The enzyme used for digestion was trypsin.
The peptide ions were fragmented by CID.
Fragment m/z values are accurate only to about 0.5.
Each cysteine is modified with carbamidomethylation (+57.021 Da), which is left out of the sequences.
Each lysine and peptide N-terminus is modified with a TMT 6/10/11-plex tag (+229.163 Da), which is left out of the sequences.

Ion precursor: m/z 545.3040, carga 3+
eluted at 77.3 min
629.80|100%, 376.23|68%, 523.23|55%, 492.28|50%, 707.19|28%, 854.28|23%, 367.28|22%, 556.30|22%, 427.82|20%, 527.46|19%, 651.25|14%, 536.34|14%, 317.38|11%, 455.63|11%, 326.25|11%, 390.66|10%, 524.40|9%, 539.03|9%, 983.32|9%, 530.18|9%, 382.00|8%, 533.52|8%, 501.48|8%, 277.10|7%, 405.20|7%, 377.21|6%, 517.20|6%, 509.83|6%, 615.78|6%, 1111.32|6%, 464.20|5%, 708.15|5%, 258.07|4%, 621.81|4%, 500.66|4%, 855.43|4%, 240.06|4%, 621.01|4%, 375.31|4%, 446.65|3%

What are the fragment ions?
y3++ = 326.25 | y1+ = 376.23 | y1+ 13C = 377.21 | y4++ = 390.66 | b5++ = 427.82 | y5-NH3++ or y5-H2O++ = 455.63 | y5++ = 464.20 | b6++ = 492.28 | y2+ = 523.23 | y2+ 13C = 524.40 | b7++ = 556.30 | b8++ = 629.80 | y3+ = 651.25 | b4+ = 707.19 | b4+ 13C = 708.15 | b5+ = 854.28 | b5+ 13C = 855.43 | b6+ = 983.32 | b7+ = 1111.32

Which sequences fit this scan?
LNSYFEQFK (confidence 99%)